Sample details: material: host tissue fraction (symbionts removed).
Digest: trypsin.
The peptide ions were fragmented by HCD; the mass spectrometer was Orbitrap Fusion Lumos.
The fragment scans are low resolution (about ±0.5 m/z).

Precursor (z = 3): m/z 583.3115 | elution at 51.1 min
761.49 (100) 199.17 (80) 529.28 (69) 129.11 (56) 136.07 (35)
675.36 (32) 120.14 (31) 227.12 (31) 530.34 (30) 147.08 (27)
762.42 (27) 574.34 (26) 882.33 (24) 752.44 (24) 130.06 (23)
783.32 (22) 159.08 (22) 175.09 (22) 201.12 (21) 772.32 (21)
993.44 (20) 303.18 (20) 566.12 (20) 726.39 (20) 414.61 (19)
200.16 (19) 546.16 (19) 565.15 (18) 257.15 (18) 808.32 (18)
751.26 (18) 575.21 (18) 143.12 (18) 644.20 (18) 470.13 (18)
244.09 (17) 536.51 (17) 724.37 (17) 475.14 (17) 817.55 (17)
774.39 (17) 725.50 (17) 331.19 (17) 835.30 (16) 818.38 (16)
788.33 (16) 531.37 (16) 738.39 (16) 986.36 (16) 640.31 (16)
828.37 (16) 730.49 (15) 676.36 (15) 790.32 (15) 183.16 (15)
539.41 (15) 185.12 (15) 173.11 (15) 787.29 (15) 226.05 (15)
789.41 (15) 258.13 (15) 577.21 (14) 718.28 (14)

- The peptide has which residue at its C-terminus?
  Arginine (R)

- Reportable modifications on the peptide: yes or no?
  None to report.

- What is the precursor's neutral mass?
  Neutral mass: 1746.913 Da; formula: (m/z − 1.00728) × 3.

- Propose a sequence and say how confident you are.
  LIATAYETLKDPEQR
ID confidence: very strong

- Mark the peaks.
  136.07 -> immonium Y; 175.09 -> y1; 199.17 -> a2; 227.12 -> b2; 303.18 -> y2; 529.28 -> y4; 530.34 -> y4 iso1; 640.31 -> y10²⁺; 644.20 -> y5; 675.36 -> y11²⁺; 761.49 -> y13²⁺; 772.32 -> y6